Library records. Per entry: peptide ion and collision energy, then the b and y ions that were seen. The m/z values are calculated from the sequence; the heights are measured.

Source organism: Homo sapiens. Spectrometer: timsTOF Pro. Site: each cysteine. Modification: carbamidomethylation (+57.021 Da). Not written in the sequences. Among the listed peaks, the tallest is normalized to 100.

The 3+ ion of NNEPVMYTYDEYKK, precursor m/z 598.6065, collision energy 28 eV
275.208	52	y2
358.136	52	b3
438.271	12	y3
554.257	13	b5
567.314	74	y4
670.316	36	y10 2+
682.341	13	y5
685.297	38	b6
718.842	61	y11 2+
783.363	100	y12 2+
845.404	13	y6
946.452	31	y7
1109.515	14	y8
1240.555	12	y9
1436.677	30	y11

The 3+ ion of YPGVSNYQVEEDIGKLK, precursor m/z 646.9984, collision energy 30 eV
260.197	32	y2
261.123	65	b2
445.313	29	y4
466.258	24	y8 2+
504.245	65	b5
558.397	34	y5
579.822	64	y10 2+
618.288	78	b6
661.354	71	y11 2+
673.424	24	y6
718.375	45	y12 2+
781.352	36	b7
802.467	72	y7
839.936	100	y15 2+
888.462	89	y16 2+
909.410	32	b8
931.509	41	y8
1008.479	46	b9
1030.578	55	y9
1137.521	24	b10
1158.636	76	y10
1381.591	14	b12
1522.775	21	y13

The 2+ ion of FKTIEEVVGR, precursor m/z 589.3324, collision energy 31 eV
232.140	100	y2
276.171	82	b2
331.209	74	y3
377.218	58	b3
430.277	46	y4
490.302	51	b4
559.320	50	y5
619.345	52	b5
688.362	87	y6
801.446	84	y7
902.494	85	y8

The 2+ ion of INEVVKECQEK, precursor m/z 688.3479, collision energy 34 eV
276.155	50	y2
357.177	57	b3
404.214	80	y3
456.245	65	b4
555.314	53	b5
564.245	37	y4
693.287	100	y5
821.382	35	y6
920.451	15	y7
1019.519	77	y8
1148.562	15	y9
1229.583	50	b10

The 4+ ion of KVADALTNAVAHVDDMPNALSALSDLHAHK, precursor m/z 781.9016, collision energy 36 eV
492.268	31	y4
539.786	29	y10 2+
596.328	39	y11 2+
598.356	97	b6
605.352	18	y5
631.846	65	y12 2+
703.375	100	b14 2+
720.379	81	y6
760.889	16	b15 2+
807.411	61	y7
813.446	66	b8
826.409	65	b16 2+
920.495	42	y8
931.957	48	b18 2+
991.532	60	y9
1078.564	37	y10
1191.648	29	y11
1262.685	60	y12

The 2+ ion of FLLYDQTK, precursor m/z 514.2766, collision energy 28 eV
261.160	44	b2
376.219	49	y3
491.246	100	y4
654.309	56	y5
767.393	62	y6
880.477	45	y7

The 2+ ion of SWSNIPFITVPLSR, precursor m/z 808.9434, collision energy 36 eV
274.119	100	b2
472.288	72	y4
475.194	61	b4
571.356	46	y5
588.278	70	b5
672.404	72	y6
785.488	15	y7
932.556	69	y8
1029.609	35	y9
1142.693	42	y10

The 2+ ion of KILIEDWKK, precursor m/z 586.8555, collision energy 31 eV
275.208	27	y2
355.270	24	b3
461.287	60	y3
468.354	15	b4
597.397	11	b5
705.357	37	y5
712.424	11	b6
818.441	54	y6
931.525	100	y7
1026.598	58	b8
1044.609	60	y8

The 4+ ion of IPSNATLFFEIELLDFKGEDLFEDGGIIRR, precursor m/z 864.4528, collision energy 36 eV
298.176	100	b3
483.256	14	b5
584.304	63	b6
588.330	47	y10 2+
697.388	85	b7
802.923	88	y14 2+
990.513	24	y17 2+
991.525	13	b9
1047.055	62	y18 2+
1111.576	64	y19 2+
1120.567	46	b10
1168.118	50	y20 2+

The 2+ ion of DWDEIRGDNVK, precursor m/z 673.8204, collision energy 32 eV
417.140	16	b3
532.273	42	y5
546.183	70	b4
688.374	100	y6
815.368	59	b6
930.500	47	y8
987.417	83	b8
1045.527	61	y9
1101.460	22	b9
1200.528	64	b10

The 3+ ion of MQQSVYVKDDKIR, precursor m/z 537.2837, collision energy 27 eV
260.106	62	b2
387.727	65	y6 2+
416.298	75	y3
437.261	75	y7 2+
518.793	94	y8 2+
531.325	84	y4
568.327	100	y9 2+
611.843	76	y10 2+
646.352	93	y5
675.872	84	y11 2+
739.902	56	y12 2+
774.447	75	y6
873.515	13	y7
1222.679	32	y10